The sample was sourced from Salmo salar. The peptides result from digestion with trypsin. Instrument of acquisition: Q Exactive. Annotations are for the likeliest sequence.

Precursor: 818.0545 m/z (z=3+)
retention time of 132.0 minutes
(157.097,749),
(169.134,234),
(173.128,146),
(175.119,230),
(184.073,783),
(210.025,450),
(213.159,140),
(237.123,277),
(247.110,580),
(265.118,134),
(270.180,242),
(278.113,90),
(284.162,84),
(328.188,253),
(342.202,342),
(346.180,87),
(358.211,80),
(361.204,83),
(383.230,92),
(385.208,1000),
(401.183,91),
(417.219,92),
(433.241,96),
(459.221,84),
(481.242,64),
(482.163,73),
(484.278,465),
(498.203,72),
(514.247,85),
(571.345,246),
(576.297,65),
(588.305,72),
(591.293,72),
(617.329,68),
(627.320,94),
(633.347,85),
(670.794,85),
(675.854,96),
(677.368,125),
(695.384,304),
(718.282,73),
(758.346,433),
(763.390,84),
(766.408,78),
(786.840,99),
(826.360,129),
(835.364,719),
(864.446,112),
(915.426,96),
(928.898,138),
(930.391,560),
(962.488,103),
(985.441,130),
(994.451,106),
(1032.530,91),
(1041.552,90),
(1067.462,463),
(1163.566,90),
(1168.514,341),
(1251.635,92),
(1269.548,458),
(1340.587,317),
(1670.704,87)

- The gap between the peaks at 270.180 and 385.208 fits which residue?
  Difference 115.028, in line with aspartate (D) (residue mass 115.027).

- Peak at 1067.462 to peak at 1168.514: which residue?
  Here the gap is 101.052, a match for threonine (T) with its residue mass of 101.048.

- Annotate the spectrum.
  [(175.119, "y_1"), (758.346, "y_6"), (930.391, "y_8"), (1067.462, "y_9"), (1168.514, "y_10"), (1269.548, "y_11"), (1340.587, "y_12"), (670.794, "y_12++"), (786.840, "y_14++"), (835.364, "y_15++"), (157.097, "b_1"), (270.180, "b_2"), (385.208, "b_3"), (484.278, "b_4"), (826.360, "y_15-H2O++"), (213.159, "internal-VL"), (237.123, "internal-YT-CO"), (265.118, "internal-YT"), (328.188, "internal-LDV"), (401.183, "internal-PTMA")]

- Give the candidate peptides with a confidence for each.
  (carb)-ILDVLADPTMATTHGDYTTMSR (90%)

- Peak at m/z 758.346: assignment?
  The peak at m/z 758.346 is assigned to y_6, which represents the last 6 residues (YTTMSR), charge 1+.

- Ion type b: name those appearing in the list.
  b1, b2, b3 and b4.

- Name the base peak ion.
  At m/z 385.208: b_3, corresponding to the first 3 residues (ILD), charge 1+.